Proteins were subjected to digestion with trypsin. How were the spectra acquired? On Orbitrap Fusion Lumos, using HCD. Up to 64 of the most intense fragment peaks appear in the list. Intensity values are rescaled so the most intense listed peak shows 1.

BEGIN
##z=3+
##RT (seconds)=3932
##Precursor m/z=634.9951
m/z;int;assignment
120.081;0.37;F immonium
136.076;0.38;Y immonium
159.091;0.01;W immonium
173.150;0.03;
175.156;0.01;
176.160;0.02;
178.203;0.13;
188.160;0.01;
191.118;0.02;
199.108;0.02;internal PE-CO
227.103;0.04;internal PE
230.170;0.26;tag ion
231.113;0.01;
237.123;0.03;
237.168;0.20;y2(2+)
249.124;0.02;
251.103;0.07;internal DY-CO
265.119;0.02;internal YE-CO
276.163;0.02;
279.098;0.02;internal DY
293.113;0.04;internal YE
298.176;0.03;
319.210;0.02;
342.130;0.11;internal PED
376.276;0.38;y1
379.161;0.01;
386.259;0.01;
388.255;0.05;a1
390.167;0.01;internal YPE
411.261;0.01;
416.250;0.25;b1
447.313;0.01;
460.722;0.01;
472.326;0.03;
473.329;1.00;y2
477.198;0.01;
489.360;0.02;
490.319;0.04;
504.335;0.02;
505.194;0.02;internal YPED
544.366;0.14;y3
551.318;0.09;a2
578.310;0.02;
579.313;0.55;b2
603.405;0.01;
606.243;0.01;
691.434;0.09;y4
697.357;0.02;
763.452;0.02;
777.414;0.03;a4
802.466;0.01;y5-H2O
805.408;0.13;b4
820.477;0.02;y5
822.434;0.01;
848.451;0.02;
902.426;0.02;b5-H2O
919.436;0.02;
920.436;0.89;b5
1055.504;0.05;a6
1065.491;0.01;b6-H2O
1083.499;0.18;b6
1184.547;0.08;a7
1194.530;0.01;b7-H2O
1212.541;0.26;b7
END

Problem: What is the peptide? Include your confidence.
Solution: [+229.1629]-WYPEDYEFAPK[+229.1629] 0.99

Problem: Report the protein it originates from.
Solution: Oligoribonuclease, mitochondrial (Rexo2, Q9D8S4), residues 179 to 189.

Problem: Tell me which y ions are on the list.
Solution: y1, y2, y3, y4 and y5.